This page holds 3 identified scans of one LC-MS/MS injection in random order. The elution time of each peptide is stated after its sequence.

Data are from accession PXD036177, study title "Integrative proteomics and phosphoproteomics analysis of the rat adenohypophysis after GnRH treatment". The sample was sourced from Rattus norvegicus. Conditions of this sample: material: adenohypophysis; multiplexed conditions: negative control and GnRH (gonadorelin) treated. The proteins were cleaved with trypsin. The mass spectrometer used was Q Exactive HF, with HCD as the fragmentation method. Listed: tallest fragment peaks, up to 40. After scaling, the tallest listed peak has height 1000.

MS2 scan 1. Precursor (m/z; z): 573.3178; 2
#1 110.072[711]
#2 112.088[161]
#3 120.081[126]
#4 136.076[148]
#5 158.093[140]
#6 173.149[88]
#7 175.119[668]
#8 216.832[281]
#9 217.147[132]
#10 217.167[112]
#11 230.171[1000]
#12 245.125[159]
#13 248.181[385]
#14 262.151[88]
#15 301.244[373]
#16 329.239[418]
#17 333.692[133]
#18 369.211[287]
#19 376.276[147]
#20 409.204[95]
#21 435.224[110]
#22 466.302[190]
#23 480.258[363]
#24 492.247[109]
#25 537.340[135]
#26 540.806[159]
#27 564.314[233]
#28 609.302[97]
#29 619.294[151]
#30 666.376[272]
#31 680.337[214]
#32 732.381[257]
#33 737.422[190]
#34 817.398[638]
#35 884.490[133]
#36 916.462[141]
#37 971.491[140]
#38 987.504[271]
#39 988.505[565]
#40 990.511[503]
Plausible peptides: {"[TMT6plex]-VHAEAFSR": "99%"}
Explained peaks:
m/z 175.119: y1
m/z 262.151: y2
m/z 480.258: y4
m/z 609.302: y5
m/z 680.337: y6
m/z 817.398: y7
m/z 409.204: y7 2+
m/z 329.239: b1
m/z 466.302: b2
m/z 537.340: b3
m/z 666.376: b4
m/z 333.692: b4 2+
m/z 737.422: b5
m/z 369.211: b5 2+
m/z 884.490: b6
m/z 158.093: y1-NH3
m/z 245.125: y2-NH3
m/z 301.244: a1
m/z 564.314: precursor-H2O 2+
m/z 110.072: immonium H
m/z 112.088: immonium R-NH3
m/z 120.081: immonium F
m/z 230.171: intact tag
Eluted at 16.4 min

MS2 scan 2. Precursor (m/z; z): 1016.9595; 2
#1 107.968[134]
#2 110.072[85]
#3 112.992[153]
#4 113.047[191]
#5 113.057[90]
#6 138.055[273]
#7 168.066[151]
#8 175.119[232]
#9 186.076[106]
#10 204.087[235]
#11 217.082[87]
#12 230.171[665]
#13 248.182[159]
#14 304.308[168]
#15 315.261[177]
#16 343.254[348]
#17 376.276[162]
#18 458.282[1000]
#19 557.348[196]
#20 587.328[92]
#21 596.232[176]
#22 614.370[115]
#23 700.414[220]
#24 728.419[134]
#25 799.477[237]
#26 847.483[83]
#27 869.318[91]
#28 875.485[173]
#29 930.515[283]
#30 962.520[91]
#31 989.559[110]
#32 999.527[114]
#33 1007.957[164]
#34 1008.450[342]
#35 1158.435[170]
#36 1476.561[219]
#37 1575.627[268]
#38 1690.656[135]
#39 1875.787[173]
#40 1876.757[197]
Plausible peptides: {"[TMT6plex]-LDVGNFSW[Oxidation]GSEC[Carbamidomethyl]C[Carbamidomethyl]TR": "90%"}
Explained peaks:
m/z 175.119: y1
m/z 596.232: y4
m/z 869.318: y7
m/z 1158.435: y9
m/z 1476.561: y12
m/z 1575.627: y13
m/z 1690.656: y14
m/z 343.254: b1
m/z 458.282: b2
m/z 557.348: b3
m/z 614.370: b4
m/z 728.419: b5
m/z 875.485: b6
m/z 962.520: b7
m/z 315.261: a1
m/z 700.414: a5
m/z 847.483: a6
m/z 1007.957: precursor-H2O 2+
m/z 1008.450: precursor-NH3 2+
m/z 217.082: internal SE
m/z 230.171: intact tag
Eluted at 44.3 min

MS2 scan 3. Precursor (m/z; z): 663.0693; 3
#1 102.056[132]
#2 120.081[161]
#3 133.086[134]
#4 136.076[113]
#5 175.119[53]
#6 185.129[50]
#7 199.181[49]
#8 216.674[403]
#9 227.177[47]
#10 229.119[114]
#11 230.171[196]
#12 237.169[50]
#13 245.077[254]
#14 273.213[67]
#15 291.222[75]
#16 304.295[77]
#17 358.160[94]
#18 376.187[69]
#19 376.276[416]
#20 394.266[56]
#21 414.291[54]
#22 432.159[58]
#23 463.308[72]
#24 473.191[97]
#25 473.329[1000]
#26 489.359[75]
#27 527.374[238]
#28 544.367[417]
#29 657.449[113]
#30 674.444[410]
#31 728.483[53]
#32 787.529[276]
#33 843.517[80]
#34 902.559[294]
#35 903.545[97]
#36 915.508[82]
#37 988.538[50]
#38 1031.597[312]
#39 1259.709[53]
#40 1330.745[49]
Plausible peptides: {"[TMT6plex]-AIIFIDELDAIAPK[TMT6plex]": "99%"}
Explained peaks:
m/z 376.276: y1
m/z 473.329: y2
m/z 237.169: y2 2+
m/z 544.367: y3
m/z 657.449: y4
m/z 728.483: y5
m/z 843.517: y6
m/z 414.291: b2
m/z 527.374: b3
m/z 674.444: b4
m/z 787.529: b5
m/z 902.559: b6
m/z 1031.597: b7
m/z 1259.709: b9
m/z 1330.745: b10
m/z 273.213: a1
m/z 185.129: internal AI
m/z 199.181: internal II-CO
m/z 227.177: internal II
m/z 229.119: internal ID
m/z 245.077: internal DE
m/z 358.160: internal IDE
m/z 376.187: internal FID
m/z 473.191: internal DELD
m/z 102.056: immonium E
m/z 120.081: immonium F
m/z 230.171: intact tag
Eluted at 56.5 min